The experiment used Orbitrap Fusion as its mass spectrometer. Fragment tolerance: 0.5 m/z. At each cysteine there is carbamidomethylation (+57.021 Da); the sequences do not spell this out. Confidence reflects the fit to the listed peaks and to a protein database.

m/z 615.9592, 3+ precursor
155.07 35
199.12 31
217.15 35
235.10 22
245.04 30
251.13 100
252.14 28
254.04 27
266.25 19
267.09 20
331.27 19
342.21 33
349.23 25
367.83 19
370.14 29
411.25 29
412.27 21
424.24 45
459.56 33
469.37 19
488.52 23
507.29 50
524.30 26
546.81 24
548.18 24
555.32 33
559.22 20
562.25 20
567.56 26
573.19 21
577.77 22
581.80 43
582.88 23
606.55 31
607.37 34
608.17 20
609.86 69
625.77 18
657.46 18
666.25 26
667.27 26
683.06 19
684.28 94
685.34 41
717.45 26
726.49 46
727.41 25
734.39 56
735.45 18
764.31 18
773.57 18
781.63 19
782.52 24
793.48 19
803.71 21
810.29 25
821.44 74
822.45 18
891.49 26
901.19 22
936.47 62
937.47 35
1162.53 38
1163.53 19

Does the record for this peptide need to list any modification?
Yes. Modification entry: a heavy SILAC label on K1 and a heavy SILAC label on K17.

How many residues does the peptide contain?
17 residues.

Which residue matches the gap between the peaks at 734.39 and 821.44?
The step is 87.05; serine (S) has residue mass 87.03 and matches it.

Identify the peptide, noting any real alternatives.
- K[Label:13C(6)15N(2)]SAEMEPEDSGGIHSQK[Label:13C(6)15N(2)] [99%]

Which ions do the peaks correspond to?
y1: 155.07
a3: 267.09
y7++: 367.83
y3: 370.14
y8++: 411.25
b4: 424.24
y4: 507.29
y10-H2O++: 524.30
b5: 555.32
y11++: 581.80
precursor-H2O+++: 609.86
b6-H2O: 666.25
b6: 684.28
b6 isotope: 685.34
y7: 734.39
y7 isotope: 735.45
b7-NH3: 764.31
b15-H2O++: 773.57
b15++: 782.52
y8: 821.44
y8 isotope: 822.45
y9: 936.47
y9 isotope: 937.47
y11: 1162.53
y11 isotope: 1163.53

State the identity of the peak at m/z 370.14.
The peak at m/z 370.14 belongs to y3, i.e. the last 3 residues (SQK), charge 1+.

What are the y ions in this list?
y1, y3, y4, y7, y8, y9 and y11.

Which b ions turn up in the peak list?
b4, b5, b6 and b15.

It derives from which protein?
Kinesin heavy chain isoform 5A (KIF5A, Q12840), residues 811 to 827.